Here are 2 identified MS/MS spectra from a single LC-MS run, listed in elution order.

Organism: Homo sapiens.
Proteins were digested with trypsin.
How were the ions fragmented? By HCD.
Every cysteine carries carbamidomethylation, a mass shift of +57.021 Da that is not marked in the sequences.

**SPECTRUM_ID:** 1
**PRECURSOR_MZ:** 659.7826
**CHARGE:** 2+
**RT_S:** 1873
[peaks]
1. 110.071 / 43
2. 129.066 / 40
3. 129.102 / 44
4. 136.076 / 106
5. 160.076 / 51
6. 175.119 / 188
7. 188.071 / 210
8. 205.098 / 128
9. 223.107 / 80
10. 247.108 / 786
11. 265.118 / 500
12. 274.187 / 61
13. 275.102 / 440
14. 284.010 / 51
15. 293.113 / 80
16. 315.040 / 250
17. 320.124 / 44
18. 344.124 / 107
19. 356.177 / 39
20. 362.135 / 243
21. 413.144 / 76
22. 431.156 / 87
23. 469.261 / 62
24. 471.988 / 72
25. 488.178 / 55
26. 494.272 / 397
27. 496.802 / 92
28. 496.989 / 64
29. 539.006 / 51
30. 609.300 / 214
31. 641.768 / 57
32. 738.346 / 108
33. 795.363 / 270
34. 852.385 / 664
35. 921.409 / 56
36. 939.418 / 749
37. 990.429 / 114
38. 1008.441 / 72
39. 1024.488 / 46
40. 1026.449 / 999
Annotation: y1 +R = 175.119, y2 +V = 274.187, y4 +GY = 494.272, y5 +D = 609.300, y6 +E = 738.346, y7 +G = 795.363, y8 +G = 852.385, y9 +S = 939.418, y10 +S = 1026.449, b2 +(+42.01)-SY = 293.113, y9-H2O = 921.409, y10-H2O = 1008.441, b2-H2O = 275.102, b3-H2O = 362.135, a2 = 265.118, imm(Y) = 136.076
Suggested sequence: (+42.01)-SYSSGGEDGYVR
Confidence in the match: secure
Alternatives: none found
Mods: acetylation on the N-terminus; Calculated mass: 1317.5473 Da; Precursor mass error: +2.5 ppm; Protein match: Eukaryotic translation initiation factor 3 subunit I (EIF3I, Q13347); Precursor neutral mass: 1317.551 Da

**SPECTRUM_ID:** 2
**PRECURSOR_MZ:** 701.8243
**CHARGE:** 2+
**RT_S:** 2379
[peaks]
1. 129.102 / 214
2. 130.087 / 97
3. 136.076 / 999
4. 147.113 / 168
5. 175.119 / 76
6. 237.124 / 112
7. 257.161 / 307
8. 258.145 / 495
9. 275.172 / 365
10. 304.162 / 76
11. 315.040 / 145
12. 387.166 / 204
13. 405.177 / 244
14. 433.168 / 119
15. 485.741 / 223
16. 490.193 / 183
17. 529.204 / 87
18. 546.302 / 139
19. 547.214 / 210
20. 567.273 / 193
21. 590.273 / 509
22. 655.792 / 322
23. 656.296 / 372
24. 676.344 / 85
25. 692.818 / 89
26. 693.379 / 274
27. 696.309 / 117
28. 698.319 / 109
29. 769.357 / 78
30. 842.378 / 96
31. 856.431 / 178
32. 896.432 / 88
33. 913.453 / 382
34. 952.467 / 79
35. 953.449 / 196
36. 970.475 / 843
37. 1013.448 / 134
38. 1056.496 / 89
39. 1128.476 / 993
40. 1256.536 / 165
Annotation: y1 +K = 147.113, y2 +Q = 275.172, y4 +RD = 546.302, y6 +YF = 856.431, y7 +G = 913.453, y8 +G = 970.475, y8++ = 485.741, y9++ +Y = 567.273, b4 = 433.168, b5 +G = 490.193, b6 +G = 547.214, b9 +YFR = 1013.448, b10 +D = 1128.476, b11 +Q = 1256.536, y1-H2O = 129.102, y1-NH3 = 130.087, y2-H2O = 257.161, y2-NH3 = 258.145, y5-NH3 = 676.344, y7-NH3 = 896.432, y8-H2O = 952.467, y8-NH3 = 953.449, b6-H2O = 529.204, a4 = 405.177, precursor-H2O++ = 692.818, imm(Y) = 136.076
Suggested sequence: (-17.03)-QGTYGGYFRDQK
Confidence in the match: secure
Alternatives: none found
Mods: cyclisation to pyroglutamate on the N-terminus; Calculated mass: 1401.6313 Da; Precursor mass error: +1.9 ppm; Precursor neutral mass: 1401.634 Da